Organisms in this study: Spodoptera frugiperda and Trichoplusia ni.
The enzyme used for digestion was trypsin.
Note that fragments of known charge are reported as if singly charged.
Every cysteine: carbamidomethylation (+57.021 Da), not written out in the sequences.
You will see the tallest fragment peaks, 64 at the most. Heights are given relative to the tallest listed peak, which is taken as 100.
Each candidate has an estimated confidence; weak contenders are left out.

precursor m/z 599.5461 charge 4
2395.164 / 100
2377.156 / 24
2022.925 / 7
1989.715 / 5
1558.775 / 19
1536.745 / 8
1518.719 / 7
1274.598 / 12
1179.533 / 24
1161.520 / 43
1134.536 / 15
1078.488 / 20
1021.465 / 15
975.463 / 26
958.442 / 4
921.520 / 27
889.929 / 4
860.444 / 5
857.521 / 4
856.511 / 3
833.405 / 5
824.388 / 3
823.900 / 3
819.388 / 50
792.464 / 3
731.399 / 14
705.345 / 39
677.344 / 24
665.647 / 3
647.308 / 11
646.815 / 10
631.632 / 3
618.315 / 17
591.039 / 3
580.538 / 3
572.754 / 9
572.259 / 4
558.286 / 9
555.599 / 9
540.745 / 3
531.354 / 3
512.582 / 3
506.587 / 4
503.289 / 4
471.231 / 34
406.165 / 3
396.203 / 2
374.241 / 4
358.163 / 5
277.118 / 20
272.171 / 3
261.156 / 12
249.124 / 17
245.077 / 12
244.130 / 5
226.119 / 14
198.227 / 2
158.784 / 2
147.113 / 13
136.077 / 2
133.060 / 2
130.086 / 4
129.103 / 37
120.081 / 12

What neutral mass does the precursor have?
2394.155 Da, calculated as (m/z − 1.00728) × 4.

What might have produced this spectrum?
REGAGPHNW(+15.99)GTLKDEIDELNK (prob. 90%)

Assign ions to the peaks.
2395.164 p
819.388 b8
1161.520 b11-H2O
705.345 b7
129.103 y1-H2O
471.231 b5
975.463 y8
1179.533 b11
1078.488 b10
1558.775 y13-H2O
618.315 y5
1021.465 b9
226.119 int(AGP)
731.399 y6
147.113 y1
245.077 int(DE)
1274.598 b12-H2O
261.156 y2
646.815 b12++
555.599 b15+++
1518.719 b14-NH3
358.163 int(DEI)
860.444 y7
244.130 y2-NH3
374.241 y3
958.442 y8-NH3
130.086 y1-NH3
503.289 y4
631.632 b17+++
512.582 b14+++
824.388 b15-NH3++
823.900 b15-H2O++
396.203 b4-H2O

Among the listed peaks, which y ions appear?
y1, y2, y3, y4, y5, y6, y7 and y8.

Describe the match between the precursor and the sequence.
m/z (calc) = 599.5464; error = -0.5 ppm.